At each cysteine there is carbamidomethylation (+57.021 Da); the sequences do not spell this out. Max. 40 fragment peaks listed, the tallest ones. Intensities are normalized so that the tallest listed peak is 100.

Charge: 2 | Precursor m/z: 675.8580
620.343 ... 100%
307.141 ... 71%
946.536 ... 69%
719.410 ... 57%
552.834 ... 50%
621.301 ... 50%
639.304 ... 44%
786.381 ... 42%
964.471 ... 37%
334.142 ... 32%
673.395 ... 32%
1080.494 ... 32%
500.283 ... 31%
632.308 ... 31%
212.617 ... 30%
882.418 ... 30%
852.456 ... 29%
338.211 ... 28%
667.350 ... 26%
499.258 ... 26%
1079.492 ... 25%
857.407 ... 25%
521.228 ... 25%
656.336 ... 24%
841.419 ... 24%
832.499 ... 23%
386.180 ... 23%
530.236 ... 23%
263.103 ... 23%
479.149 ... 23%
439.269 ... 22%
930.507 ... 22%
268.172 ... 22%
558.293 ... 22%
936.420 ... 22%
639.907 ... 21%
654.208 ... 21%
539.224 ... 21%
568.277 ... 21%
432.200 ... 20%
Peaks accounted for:
307.141,y2
620.343,y5
719.410,y6
832.499,y7
946.536,y8
263.103,b2
334.142,b3
632.308,b6
500.283,y9-H2O++
667.350,precursor-NH3++
Best candidate: DFAANLVSLICK
Certainty: firm, 99%
Other candidates: n/a
Modified residues: only the fixed ones
Molecular formula: C60H99N15O18S
Monoisotopic mass: 1349.7013 Da
Error: +0.1 ppm
Backbone bonds with an ion: 7 of 11
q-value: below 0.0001
Neutral mass: 1349.701 Da
Residues whose order the peaks leave open: D1-F2, S8-I10, C11-K12

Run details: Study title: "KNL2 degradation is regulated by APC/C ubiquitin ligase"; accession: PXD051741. Taxon: Arabidopsis thaliana. Sample conditions: extract: IgG bead affinity purification, in-gel tryptic digest. The enzyme used for digestion was trypsin. Spectrometer: maXis.